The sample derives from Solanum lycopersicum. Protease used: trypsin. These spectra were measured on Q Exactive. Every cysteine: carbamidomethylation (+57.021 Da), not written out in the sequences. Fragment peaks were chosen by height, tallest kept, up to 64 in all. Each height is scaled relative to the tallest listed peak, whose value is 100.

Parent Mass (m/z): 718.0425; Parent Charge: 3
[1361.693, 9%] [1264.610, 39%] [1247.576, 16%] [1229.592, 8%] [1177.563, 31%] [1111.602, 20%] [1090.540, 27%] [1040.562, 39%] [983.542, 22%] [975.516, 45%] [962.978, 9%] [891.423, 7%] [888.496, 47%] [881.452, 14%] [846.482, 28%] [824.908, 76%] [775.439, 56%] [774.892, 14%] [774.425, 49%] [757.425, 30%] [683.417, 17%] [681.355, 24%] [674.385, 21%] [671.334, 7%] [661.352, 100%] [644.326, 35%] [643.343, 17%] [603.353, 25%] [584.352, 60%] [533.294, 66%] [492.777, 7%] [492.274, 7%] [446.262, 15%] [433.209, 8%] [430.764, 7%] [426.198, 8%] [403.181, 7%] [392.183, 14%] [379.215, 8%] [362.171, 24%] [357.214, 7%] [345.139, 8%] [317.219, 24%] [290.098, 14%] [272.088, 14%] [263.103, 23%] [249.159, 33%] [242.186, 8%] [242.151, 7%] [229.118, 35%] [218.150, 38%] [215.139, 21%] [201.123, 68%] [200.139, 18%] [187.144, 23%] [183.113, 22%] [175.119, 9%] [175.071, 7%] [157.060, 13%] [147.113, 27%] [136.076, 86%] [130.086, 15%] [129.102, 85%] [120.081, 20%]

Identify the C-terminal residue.
Residue: lysine (K).

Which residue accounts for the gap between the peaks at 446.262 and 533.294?
The gap amounts to 87.032; the matching residue is serine (S) at residue mass 87.032.

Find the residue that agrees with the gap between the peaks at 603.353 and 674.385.
Gap: 71.032 | Match: alanine (A) | Residue mass: 71.037

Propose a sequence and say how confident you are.
LKDFVATLSSDSNIQSEVAK (0.99)

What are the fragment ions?
661.352 y_6, 129.102 y_1-H2O, 201.123 y_2-NH3, 533.294 y_5, 775.439 b_7, 774.425 y_7, 975.516 y_9, 1264.610 y_12, 218.150 y_2, 644.326 y_6-NH3, 1177.563 y_11, 757.425 b_7-H2O, 147.113 y_1, 1090.540 y_10, 603.353 b_5, 362.171 DFV internal, 317.219 y_3, 187.144 TL-CO internal, 263.103 DF internal, 215.139 TL internal, 674.385 b_6, 120.081 imm F, 200.139 y_2-H2O, 643.343 y_6-H2O, 1247.576 y_12-NH3, 446.262 y_4, 130.086 y_1-NH3, 290.098 SSD internal, 272.088 SSD-H2O internal, 157.060 SS-H2O internal, 379.215 b_7-H2O^2+, 242.186 b_2, 345.139 QSE internal, 433.209 DFVA internal, 175.071 SS internal, 242.151 IQ internal, 357.214 b_3, 403.181 LSSD internal
Another precursor seems to contribute: EVYITGESYAGHYVPQLAR/3 at m/z 718.36, with 175.119 y_1, 229.118 b_2, 392.183 b_3, 584.352 y_5, 683.417 y_6, 846.482 y_7, 983.542 y_8, 1040.562 y_9, 1111.602 y_10, 1361.693 y_12